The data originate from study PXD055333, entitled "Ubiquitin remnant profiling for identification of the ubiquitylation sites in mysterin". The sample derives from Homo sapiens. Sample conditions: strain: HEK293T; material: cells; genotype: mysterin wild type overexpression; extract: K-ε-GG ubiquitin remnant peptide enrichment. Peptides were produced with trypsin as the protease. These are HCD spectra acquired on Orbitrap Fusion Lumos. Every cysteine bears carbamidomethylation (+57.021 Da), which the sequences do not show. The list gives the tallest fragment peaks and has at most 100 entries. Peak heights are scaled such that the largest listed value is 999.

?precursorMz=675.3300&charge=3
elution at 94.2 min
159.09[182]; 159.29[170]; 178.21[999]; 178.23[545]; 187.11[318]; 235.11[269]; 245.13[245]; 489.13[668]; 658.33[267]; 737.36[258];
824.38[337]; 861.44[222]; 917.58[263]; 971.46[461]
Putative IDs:
1. QFSMFLGK[GG]FSWFAGEK 60%
2. other 40%
Interpreted peaks: 159.09 [imm. W], 737.36 [y6], 824.38 [y7], 971.46 [y8]